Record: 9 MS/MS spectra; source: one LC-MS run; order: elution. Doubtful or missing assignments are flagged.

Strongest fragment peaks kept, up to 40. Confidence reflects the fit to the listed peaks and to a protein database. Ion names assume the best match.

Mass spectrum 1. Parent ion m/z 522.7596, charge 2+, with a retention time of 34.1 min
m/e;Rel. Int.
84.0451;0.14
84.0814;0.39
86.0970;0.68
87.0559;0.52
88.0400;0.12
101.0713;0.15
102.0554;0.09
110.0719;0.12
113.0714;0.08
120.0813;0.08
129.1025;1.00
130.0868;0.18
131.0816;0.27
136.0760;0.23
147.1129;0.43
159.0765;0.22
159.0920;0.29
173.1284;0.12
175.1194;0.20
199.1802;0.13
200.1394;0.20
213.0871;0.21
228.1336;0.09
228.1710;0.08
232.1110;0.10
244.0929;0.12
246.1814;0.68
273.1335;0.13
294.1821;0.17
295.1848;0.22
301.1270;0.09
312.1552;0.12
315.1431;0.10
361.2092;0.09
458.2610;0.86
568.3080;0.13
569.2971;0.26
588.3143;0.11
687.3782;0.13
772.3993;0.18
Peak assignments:
84.0451 imm(Q-NH3)
84.0814 imm(K-NH3)
87.0559 imm(N)
88.0400 imm(D)
101.0713 imm(Q)
129.1025 y(1)-H2O
130.0868 y(1)-NH3
131.0816 a(2)
147.1129 y(1)
159.0765 b(2)
159.0920 imm(W)
228.1710 y(2)-H2O
246.1814 y(2)
312.1552 int(PDV)
361.2092 y(3)
458.2610 y(4)
568.3080 y(5)-H2O
569.2971 y(5)-NH3
772.3993 y(6)
Proposed peptides: {"ASNWQPDVK": "99%"}
Molecular formula: C46H69N13O15
Intensity explained: 64%
Cleavages seen: 6 of 8
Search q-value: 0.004
Observed mass: 1043.505 Da
Cleavage: one end was not made by the enzyme
Stretches of unproven order: A1-S2, W4-Q5

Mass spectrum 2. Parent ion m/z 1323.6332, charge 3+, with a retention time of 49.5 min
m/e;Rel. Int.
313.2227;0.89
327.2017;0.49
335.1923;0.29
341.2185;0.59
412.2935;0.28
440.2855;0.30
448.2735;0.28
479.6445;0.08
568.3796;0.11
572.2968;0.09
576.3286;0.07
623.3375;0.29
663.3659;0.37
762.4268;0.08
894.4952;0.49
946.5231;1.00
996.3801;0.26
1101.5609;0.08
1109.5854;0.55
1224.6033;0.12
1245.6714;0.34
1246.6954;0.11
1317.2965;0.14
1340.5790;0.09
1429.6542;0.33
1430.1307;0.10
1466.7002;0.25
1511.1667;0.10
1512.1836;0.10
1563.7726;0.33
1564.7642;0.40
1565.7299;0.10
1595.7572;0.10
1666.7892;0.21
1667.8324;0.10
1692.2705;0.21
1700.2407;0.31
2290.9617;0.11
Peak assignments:
313.2227 a(4)
327.2017 int(GGIV)
335.1923 y(3)
341.2185 b(4)
412.2935 a(5)
440.2855 b(5)
448.2735 y(4)
568.3796 b(6)
576.3286 y(5)
663.3659 y(6)
762.4268 y(7)
946.5231 y(9)
1109.5854 y(10)
1224.6033 y(11)
1317.2965 p-NH3+++
1429.6542 b(27)++
1466.7002 y(13)
1511.1667 b(28)++
1564.7642 b(15)
1595.7572 y(14)
1666.7892 y(15)
1700.2407 y(31)++
Proposed peptides: {"LGGIVKPN[+0.9840]DGSC[+57.0215]HLDGTGKYTEAENQDYPSVSQISTK isolated at M+2": "55%", "LGGIVKPNDGSC[+57.0215]HLDGTGKYTEAENQDYPSVSQISTK isolated at M+3": "30%", "something unlisted": "15%"}
Observed mass: 3967.878 Da (M+2 peak)

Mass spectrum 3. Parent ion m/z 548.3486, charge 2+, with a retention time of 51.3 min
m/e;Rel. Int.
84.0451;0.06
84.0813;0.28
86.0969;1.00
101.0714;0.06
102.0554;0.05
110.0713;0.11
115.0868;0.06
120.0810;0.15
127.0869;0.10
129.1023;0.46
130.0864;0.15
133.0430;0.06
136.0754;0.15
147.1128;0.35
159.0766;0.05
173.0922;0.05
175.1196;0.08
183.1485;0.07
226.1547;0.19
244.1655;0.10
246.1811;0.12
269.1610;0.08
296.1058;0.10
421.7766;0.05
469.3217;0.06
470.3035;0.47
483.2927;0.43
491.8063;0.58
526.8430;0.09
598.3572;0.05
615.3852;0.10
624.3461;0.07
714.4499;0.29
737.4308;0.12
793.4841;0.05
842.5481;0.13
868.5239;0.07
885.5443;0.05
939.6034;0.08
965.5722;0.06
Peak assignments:
84.0451 imm(Q-NH3)
84.0813 imm(K-NH3)
86.0969 imm(L/I)
101.0714 imm(Q)
129.1023 a(1)
130.0864 y(1)-NH3
147.1128 y(1)
226.1547 a(2)
244.1655 y(4)++
246.1811 y(2)
421.7766 y(7)++
470.3035 y(8)++
598.3572 y(5)-NH3
615.3852 y(5)
714.4499 y(6)
737.4308 b(6)
842.5481 y(7)
939.6034 y(8)
Proposed peptides: {"[+43.0058]-IPKVQQLVK": "85%", "something unlisted": "15%"}
Molecular formula: C50H90N14O13
Intensity explained: 61%
Cleavages seen: 8 of 8
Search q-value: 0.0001
Observed mass: 1094.683 Da
Stretches of unproven order: none

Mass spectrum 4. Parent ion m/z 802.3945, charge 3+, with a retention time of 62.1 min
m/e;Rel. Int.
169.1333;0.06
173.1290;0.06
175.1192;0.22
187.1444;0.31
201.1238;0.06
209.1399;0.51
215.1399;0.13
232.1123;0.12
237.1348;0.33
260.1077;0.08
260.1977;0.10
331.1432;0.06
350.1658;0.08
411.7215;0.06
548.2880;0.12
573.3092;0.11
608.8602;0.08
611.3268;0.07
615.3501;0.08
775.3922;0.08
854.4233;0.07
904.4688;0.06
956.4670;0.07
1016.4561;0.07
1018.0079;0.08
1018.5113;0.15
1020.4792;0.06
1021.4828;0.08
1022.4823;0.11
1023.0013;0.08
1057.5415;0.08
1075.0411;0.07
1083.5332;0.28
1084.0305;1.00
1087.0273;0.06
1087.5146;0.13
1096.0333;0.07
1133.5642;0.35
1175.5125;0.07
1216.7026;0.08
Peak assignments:
187.1444 y(3)++
232.1123 a(2)
260.1077 b(2)
260.1977 y(2)
331.1432 b(3)
611.3268 y(10)++
904.4688 y(15)++
1016.4561 b(17)++
Proposed peptides: {"C[+57.0215]VAEHFLPNDEREESFAILK isolated at M+1": "65%", "something unlisted": "35%"}
Observed mass: 2404.162 Da (M+1 peak)

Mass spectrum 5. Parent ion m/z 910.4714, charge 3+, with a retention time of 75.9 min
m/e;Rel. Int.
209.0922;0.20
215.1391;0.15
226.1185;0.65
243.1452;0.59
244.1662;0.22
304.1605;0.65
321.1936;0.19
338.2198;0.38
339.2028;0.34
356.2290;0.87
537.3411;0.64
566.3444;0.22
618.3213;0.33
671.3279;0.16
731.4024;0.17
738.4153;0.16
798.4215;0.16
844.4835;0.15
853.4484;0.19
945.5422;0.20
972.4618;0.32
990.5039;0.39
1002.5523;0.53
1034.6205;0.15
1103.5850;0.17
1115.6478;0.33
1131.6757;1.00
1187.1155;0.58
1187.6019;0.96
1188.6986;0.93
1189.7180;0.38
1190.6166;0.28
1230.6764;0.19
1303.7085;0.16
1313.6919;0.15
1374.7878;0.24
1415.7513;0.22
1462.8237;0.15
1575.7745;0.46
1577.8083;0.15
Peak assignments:
304.1605 y(5)-H2O++
738.4153 y(6)
853.4484 y(7)
972.4618 b(8)
990.5039 y(8)
1103.5850 y(9)
1190.6166 y(10)
1303.7085 y(11)
Proposed peptides: {"VSLFC[+57.0215]HVEPQQVLSIHDLSSIYR isolated at M+2": "90%"}
Molecular formula: C122H191N33O36S
Intensity explained: 16%
Cleavages seen: 7 of 22
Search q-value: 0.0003
Observed mass: 2728.392 Da (M+2 peak)
Stretches of unproven order: V1-E8, P9-V12, L18-R23

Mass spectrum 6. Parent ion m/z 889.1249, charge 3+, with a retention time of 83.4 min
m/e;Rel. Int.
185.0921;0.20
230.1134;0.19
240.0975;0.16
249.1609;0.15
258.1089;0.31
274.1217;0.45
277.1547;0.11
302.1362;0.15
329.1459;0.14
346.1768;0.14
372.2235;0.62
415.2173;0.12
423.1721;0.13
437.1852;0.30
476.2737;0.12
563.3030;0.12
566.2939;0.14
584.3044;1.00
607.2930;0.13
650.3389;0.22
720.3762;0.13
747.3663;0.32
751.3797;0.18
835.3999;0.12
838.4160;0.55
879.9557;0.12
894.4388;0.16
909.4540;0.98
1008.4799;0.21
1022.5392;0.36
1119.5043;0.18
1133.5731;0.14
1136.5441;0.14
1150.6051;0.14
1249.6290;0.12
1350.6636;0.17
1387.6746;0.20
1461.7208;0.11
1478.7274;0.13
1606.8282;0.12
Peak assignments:
185.0921 b(2)-H2O
302.1362 int(TEA)
329.1459 int(QEA)
372.2235 y(4)
415.2173 int(EALT)
566.2939 y(6)-H2O
584.3044 y(6)
747.3663 y(7)
894.4388 y(8)
1008.4799 y(9)
1119.5043 y(10)-NH3
1136.5441 y(10)
1249.6290 y(11)
1350.6636 y(12)
1461.7208 y(13)-NH3
1478.7274 y(13)
1606.8282 y(14)
Proposed peptides: {"TTQEALTEAIKQTLQNFYPDGPAK isolated at M+1": "90%"}
Molecular formula: C118H186N30O40
Intensity explained: 43%
Cleavages seen: 10 of 23
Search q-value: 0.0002
Observed mass: 2664.353 Da (M+1 peak)
Stretches of unproven order: T1-I10, P19-D20, G21-K24

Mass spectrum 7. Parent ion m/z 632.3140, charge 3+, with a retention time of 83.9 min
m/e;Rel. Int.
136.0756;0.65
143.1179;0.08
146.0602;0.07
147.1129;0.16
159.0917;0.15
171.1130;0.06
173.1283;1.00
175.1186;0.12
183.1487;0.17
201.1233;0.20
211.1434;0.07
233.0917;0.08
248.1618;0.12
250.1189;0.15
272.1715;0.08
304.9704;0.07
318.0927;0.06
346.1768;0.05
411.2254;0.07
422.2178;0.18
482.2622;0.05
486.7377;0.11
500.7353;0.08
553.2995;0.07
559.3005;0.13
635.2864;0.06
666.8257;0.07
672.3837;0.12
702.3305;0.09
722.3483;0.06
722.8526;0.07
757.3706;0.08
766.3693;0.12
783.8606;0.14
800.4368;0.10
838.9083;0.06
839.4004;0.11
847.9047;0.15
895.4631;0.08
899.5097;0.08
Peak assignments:
136.0756 imm(Y)
143.1179 int(LG-CO)
147.1129 y(1)
171.1130 int(LG)
173.1283 a(2)
201.1233 b(2)
248.1618 y(2)
346.1768 b(3)-H2O
722.8526 y(13)++
757.3706 y(14)-H2O++
766.3693 y(14)++
838.9083 y(15)-H2O++
839.4004 y(15)-NH3++
847.9047 y(15)++
895.4631 y(8)
Proposed peptides: {"SLYSILGVEPAFQFGTK, carrying a calcium ion in place of two protons (+37.947 Da) at an undetermined site": "40%", "something unlisted": "60%"}
Observed mass: 1893.920 Da

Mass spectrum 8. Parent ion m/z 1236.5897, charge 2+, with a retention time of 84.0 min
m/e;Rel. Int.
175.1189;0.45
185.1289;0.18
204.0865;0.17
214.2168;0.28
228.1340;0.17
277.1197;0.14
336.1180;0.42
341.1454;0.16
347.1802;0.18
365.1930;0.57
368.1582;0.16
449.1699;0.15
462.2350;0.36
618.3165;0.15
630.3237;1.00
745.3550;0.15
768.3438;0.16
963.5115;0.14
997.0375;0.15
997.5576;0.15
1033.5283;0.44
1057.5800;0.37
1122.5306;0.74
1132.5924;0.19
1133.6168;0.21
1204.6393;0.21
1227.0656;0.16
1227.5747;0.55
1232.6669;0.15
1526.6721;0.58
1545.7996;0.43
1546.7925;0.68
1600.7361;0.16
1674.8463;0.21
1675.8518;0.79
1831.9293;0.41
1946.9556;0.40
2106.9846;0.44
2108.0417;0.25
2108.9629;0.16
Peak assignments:
175.1189 y(1)
185.1289 int(AI)
228.1340 b(2)
347.1802 b(3)-H2O
365.1930 b(3)
1033.5283 y(9)
1122.5306 y(20)++
1132.5924 y(10)
1227.0656 p-H2O++
1227.5747 p-NH3++
1546.7925 y(14)
1675.8518 y(15)
1831.9293 y(17)
1946.9556 y(18)
2106.9846 y(19)
Proposed peptides: {"NLHC[+57.0215]DGVEGQ[+0.9840]EVVAMLEEAITR isolated at M+1": "70%", "NLHC[+57.0215]DGVEGQEVVAMLEEAITR isolated at M+2": "20%"}
Observed mass: 2471.165 Da (M+1 peak)

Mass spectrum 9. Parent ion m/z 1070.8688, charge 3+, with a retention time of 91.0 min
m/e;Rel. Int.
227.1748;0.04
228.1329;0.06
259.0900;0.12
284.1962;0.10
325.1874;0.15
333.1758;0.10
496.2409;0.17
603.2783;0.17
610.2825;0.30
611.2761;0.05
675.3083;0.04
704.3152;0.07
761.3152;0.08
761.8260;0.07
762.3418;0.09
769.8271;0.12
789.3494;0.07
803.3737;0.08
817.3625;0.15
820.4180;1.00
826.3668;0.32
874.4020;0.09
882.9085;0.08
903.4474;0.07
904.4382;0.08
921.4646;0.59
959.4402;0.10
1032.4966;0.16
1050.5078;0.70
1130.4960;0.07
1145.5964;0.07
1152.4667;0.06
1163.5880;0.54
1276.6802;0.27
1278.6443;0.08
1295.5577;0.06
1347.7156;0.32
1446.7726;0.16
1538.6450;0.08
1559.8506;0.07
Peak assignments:
227.1748 int(LL)
228.1329 int(NL)
284.1962 int(LVA)
325.1874 int(PIN)
333.1758 y(3)
496.2409 y(4)
603.2783 int(PINYD)
610.2825 y(5)
761.3152 b(13)-NH3++
769.8271 b(13)++
789.3494 b(6)
817.3625 b(14)-H2O++
820.4180 y(7)
826.3668 b(14)++
874.4020 b(15)-NH3++
882.9085 b(15)++
903.4474 y(8)-H2O
904.4382 y(8)-NH3
921.4646 y(8)
959.4402 b(17)-NH3++
1032.4966 y(9)-H2O
1050.5078 y(9)
1145.5964 y(10)-H2O
1163.5880 y(10)
1276.6802 y(11)
1295.5577 b(11)
1347.7156 y(12)
1446.7726 y(13)
1538.6450 b(13)
1559.8506 y(14)
Proposed peptides: {"AELK[+58.0055]C[+57.0215]ETSGNFENLLVALLETPINYDAK": "55%", "something unlisted": "45%"}
Observed mass: 3209.585 Da

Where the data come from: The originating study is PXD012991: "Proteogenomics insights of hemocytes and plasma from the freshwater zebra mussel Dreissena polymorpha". Species sampled: Dreissena polymorpha. Protein digestion was performed with trypsin. Data were collected on Q Exactive.